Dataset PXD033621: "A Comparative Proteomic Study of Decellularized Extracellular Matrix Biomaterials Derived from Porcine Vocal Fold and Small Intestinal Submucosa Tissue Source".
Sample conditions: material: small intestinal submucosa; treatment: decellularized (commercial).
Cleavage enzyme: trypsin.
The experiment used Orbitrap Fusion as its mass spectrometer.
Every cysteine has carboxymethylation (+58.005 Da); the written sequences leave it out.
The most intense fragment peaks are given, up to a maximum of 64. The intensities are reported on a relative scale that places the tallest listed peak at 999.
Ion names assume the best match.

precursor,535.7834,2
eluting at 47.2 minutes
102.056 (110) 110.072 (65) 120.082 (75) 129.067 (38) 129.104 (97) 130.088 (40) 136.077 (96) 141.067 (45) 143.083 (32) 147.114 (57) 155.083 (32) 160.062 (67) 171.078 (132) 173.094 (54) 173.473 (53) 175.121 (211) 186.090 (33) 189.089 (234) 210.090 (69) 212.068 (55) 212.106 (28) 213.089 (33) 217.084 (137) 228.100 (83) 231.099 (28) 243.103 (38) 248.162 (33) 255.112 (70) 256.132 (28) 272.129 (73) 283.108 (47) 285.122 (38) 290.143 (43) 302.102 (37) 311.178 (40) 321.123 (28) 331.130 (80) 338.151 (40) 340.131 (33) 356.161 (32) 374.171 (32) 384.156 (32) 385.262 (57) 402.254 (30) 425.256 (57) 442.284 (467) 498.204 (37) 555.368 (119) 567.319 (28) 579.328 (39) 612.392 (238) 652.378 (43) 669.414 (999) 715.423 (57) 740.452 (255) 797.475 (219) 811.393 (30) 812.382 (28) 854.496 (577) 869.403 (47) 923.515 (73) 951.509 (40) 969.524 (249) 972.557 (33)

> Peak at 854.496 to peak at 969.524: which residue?
The gap is 115.028, which matches serine (S) with formylation, residue mass 115.027.

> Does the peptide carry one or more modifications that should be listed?
Yes. Modification(s): formylation on S2.

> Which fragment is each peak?
* 129.067 = internal GA
* 155.083 = internal GP
* 175.121 = y1
* 186.090 = internal GGA
* 189.089 = a2
* 217.084 = b2
* 331.130 = b4
* 384.156 = b5-18
* 385.262 = y3
* 425.256 = y4-17
* 442.284 = y4
* 498.204 = b7-18
* 555.368 = y5
* 612.392 = y6
* 669.414 = y7
* 740.452 = y8
* 797.475 = y9
* 854.496 = y10
* 951.509 = y11-18
* 969.524 = y11

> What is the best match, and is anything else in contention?
TS(fo)GGAGGLGPLR
Est. probability: 85%

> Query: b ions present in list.
b2 and b4.